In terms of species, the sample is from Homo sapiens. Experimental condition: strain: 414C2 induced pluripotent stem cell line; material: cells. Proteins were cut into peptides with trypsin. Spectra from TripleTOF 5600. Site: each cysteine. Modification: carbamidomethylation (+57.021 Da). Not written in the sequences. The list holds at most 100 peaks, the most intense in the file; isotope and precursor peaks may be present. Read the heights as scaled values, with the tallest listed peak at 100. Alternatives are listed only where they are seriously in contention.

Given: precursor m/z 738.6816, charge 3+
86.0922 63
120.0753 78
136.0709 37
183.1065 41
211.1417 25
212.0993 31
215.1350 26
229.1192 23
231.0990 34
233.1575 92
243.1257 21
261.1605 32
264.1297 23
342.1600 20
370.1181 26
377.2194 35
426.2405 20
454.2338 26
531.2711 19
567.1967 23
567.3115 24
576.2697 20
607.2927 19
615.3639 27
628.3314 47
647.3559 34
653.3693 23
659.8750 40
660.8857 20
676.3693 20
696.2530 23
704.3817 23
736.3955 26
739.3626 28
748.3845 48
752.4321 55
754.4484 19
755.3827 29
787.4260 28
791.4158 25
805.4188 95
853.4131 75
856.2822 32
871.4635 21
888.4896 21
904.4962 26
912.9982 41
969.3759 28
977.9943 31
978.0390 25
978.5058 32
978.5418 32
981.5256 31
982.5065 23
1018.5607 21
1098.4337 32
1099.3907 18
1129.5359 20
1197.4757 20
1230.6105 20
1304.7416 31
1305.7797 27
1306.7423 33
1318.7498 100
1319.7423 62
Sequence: CFCVECLEVLVGTGTAAEAK
Confidence in the match: 0.90
Runners-up: none in contention
Mods: only the fixed ones; Intensity explained: 12%; Bonds covered: 7 of 19; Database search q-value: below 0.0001; Protein: DNA (cytosine-5)-methyltransferase 3B (DNMT3B, Q9UBC3); Protein positions: 498-517; Taxon: Homo sapiens
Peak annotations: 567.1967 is b4, 696.2530 is b5, 748.3845 is y8, 805.4188 is y9, 856.2822 is b6, 969.3759 is b7, 1197.4757 is b9